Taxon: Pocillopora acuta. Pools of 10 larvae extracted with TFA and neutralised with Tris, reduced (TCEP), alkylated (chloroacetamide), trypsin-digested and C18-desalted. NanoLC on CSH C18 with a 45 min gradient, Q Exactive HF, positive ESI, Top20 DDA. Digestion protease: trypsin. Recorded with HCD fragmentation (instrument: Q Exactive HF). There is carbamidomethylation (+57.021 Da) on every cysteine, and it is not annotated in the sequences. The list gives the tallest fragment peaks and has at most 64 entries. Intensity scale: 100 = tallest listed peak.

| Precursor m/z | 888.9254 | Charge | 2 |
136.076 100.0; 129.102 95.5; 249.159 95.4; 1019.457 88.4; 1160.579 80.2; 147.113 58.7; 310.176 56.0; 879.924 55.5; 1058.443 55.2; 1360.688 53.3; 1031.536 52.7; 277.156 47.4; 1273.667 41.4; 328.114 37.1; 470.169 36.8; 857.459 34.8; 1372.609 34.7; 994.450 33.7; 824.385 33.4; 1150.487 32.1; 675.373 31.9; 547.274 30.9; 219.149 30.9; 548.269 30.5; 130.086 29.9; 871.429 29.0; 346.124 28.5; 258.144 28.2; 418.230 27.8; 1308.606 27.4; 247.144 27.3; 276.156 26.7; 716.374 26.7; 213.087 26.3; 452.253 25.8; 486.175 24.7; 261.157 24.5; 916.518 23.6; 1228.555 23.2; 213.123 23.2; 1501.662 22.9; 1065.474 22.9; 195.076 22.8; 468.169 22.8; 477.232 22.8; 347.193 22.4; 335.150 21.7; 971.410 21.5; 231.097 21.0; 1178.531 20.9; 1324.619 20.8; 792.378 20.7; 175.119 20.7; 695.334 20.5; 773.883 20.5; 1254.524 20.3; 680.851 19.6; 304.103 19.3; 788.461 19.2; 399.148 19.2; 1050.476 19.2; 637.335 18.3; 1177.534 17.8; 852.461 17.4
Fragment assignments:
147.11: y1 +K
276.16: y2 +E
347.19: y3 +A
418.23: y4 +A
547.27: y5 +E
675.37: y6 +K
916.52: y8 +QL
1031.54: y9 +D
1160.58: y10 +E
1273.67: y11 +L
637.34: y11²⁺
1360.69: y12 +S
680.85: y12²⁺
716.37: y13²⁺ +A
773.88: y14²⁺ +D
231.10: b2 +ET
346.12: b3 +D
129.10: y1-H2O
130.09: y1-NH3
258.14: y2-H2O
213.09: b2-H2O
328.11: b3-H2O
399.15: b4-H2O
879.92: prec-H2O²⁺
Sequences that fit:
  ETDASLEDQLKEAAEK (prob. 99%)
Mods: none | Theoretical neutral mass: 1775.8425 Da | Precursor error: -3.5 ppm | Bonds covered: 13 of 15 | Measured neutral mass: 1775.836 Da
Looks chimeric with: LYEGSGLSMEFSNSEK (2+), giving b2 277.16, y4 477.23, y8 971.41, y9 1058.44, y11 1228.56, y13 1372.61